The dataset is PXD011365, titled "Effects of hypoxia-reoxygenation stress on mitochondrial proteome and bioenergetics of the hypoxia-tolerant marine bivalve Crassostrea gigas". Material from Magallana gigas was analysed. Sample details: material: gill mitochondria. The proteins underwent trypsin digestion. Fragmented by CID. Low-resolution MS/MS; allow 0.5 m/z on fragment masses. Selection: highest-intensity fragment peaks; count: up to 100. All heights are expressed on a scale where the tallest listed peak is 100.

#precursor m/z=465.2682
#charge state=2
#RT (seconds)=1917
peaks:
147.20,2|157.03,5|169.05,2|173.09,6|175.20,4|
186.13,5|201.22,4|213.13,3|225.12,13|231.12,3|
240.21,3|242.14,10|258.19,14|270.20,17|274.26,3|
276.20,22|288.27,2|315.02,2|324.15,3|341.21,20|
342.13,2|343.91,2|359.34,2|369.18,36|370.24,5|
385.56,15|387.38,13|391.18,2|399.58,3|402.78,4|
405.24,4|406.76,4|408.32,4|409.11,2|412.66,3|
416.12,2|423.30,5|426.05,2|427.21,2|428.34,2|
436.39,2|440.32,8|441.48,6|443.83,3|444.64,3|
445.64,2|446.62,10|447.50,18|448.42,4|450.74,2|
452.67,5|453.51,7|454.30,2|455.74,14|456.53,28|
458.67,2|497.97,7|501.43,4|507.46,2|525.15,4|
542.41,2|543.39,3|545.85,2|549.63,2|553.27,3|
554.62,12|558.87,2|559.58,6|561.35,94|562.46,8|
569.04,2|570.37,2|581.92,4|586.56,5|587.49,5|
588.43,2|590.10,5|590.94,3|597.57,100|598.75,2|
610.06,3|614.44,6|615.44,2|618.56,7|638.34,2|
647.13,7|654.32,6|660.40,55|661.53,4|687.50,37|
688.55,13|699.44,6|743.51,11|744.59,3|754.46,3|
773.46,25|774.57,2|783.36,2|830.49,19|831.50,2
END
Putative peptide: VGLVVGEEK (prob. 0.99)
Modifications: none
Intensity explained: 44%
Cleavages seen: 7 of 8
Precursor neutral mass: 928.522 Da
Peak assignments:
- 276.20: y2
- 405.24: y3
- 561.35: y5
- 660.40: y6
- 773.46: y7
- 387.38: y7++
- 830.49: y8
- 157.03: b2
- 270.20: b3
- 369.18: b4
- 654.32: b7
- 783.36: b8
- 258.19: y2-H2O
- 543.39: y5-H2O
- 242.14: a3
- 440.32: a5
- 456.53: p-H2O++
- 370.24: b4 M+1
- 562.46: y5 M+1
- 661.53: y6 M+1
- 774.57: y7 M+1
- 831.50: y8 M+1